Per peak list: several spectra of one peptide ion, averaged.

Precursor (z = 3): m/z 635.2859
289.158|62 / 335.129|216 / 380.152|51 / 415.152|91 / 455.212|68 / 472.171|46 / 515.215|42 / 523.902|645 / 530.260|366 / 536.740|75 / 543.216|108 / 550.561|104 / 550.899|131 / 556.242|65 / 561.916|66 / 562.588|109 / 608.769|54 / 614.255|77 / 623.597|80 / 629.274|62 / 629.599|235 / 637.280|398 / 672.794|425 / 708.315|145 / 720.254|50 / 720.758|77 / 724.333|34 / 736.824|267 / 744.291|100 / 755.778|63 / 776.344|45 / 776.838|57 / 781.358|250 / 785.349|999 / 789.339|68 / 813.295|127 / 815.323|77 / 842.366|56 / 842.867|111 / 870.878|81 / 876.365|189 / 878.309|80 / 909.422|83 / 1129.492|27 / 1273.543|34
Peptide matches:
1. YGNPGAAGSGYQGGHPGSNR (high)
Elemental formula: C79H114N28O28
Calculated mass: 1902.8357 Da
Explained intensity: 81%
Bonds covered: 15 of 19
Explained peaks: 289.158 (y2) | 335.129 (b3) | 415.152 (b4-17) | 455.212 (y9^2+) | 472.171 (b5-17) | 523.902 (y17^3+) | 530.260 (y5) | 536.740 (y10^2+) | 543.216 (b6-17) | 556.242 (y11-18^2+) | 561.916 (y18^3+) | 608.769 (y12^2+) | 614.255 (b7-17) | 629.274 (p-18^3+) | 629.599 (p-17^3+) | 637.280 (y13^2+) | 672.794 (y14^2+) | 708.315 (y15^2+) | 724.333 (y7) | 736.824 (y16^2+) | 776.344 (y17-18^2+) | 776.838 (y17-17^2+) | 781.358 (y8) | 785.349 (y17^2+) | 815.323 (b10-17) | 842.366 (y18^2+) | 842.867 (y18^2+ iso1) | 870.878 (y19^2+) | 909.422 (y9) | 1129.492 (y11) | 1273.543 (y13)

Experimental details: The sample originates from Zea mays. MS/MS fragmentation: CID.